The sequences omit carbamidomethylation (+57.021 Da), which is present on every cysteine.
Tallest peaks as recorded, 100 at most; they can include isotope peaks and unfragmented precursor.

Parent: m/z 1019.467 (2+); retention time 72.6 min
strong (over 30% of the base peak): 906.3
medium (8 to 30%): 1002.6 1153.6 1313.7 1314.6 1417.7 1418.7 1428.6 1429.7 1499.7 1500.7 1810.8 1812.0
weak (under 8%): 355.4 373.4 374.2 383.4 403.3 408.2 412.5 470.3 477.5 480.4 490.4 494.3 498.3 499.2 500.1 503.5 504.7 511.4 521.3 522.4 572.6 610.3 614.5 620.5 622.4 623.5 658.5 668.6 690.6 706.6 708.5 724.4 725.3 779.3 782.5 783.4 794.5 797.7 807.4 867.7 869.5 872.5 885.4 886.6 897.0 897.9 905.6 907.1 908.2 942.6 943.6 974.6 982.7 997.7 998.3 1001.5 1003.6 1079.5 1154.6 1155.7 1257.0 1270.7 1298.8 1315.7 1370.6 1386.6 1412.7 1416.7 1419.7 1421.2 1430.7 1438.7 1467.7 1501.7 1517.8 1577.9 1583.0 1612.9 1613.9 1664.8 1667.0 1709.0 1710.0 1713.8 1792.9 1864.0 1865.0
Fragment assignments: y4 (374.2), y6 (668.6), y7 (782.5), y10 (1153.6), y11 (1313.7), y12 (1428.6), y13 (1499.7), y16 (1810.8), y16²⁺ (906.3), b6 (610.3), b7 (725.3), b8 (885.4), a5 (511.4), y7 13C (783.4), b8 13C (886.6), y10 13C (1154.6), y11 13C (1314.6), y12 13C (1429.7), y16 13C (1812.0)
Likeliest peptide: VQPTIADCPNCNFFAGAR - secure
Modified residues: only the fixed ones; Calculated monoisotopic mass: 2036.9197 Da; Share of listed intensity explained: 51%; Species: Myxococcus xanthus; Specificity: one end was not made by the enzyme

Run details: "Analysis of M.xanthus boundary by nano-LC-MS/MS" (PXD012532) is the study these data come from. In terms of species, the sample is from Myxococcus xanthus DK 1622. Sample conditions: strain: DK1622; material: colony cells from interaction zone; medium: CTT agar (1.5%); pairing: wild type with wild type (non-boundary); genotype: wild type. Cleaved with trypsin. Instrument = LTQ Orbitrap Velos; fragmentation = CID. Expect fragment mass errors of up to 0.5 m/z.